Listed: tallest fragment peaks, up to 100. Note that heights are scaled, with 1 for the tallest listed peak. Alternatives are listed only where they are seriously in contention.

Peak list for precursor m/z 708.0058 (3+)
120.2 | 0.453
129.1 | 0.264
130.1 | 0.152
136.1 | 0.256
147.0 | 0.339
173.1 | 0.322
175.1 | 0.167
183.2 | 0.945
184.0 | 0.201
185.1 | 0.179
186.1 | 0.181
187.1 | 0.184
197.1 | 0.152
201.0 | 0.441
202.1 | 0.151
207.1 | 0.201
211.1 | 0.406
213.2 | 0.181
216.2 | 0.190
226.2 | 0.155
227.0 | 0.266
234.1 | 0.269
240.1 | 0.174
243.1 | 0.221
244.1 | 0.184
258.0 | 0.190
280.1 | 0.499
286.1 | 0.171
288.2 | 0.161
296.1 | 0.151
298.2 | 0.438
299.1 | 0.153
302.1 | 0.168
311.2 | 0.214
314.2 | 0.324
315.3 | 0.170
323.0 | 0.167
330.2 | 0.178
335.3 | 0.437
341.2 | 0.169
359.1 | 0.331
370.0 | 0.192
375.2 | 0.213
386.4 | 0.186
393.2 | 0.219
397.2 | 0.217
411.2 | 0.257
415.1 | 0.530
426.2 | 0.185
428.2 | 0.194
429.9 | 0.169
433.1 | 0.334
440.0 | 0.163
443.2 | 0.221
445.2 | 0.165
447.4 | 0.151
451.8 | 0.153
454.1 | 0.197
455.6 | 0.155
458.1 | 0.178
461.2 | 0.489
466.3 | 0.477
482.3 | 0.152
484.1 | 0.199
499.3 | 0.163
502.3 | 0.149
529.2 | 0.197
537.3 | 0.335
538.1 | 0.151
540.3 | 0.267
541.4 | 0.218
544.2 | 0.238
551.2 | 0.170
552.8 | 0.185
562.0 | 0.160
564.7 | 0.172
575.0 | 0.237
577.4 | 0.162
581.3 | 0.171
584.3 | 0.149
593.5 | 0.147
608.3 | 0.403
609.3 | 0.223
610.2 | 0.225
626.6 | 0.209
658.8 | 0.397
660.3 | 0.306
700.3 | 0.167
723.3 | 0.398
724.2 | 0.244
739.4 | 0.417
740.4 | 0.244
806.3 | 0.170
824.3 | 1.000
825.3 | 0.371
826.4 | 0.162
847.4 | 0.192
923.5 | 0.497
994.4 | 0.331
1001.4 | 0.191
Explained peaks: 824.3 y8 | 923.5 y9 | 461.2 b4 | 466.3 y4 | 120.2 Imm-F | 335.3 y3 | 608.3 y6 | 723.3 y7 | 825.3 y8 13C | 147.0 y1 | 537.3 y5 | 994.4 y10 | 314.2 b3 | 234.1 y2 | 540.3 b5-H2O | 227.0 b2 | 129.1 y1-H2O | 724.2 y7 13C | 443.2 b4-H2O | 216.2 y2-H2O | 286.1 a3 | 562.0 y11^2 | 296.1 b3-H2O | 538.1 y5 13C
Best match: [-17.0265]-QDSFPISLEQAVTDAAMTSK
Confidence: 0.99
Also possible: none found
Molecular formula: C91H144N22O34S
Precursor mass error: +0.9 ppm
Protein match: Microtubule-associated protein 2 (Map2, P20357)
Measured neutral mass: 2120.996 Da
Stretches of unproven order: Q1-D2, P5-E9

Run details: Source organism: Mus musculus. MS/MS acquired on Orbitrap Fusion Lumos. Expect fragment mass errors of up to 0.5 m/z.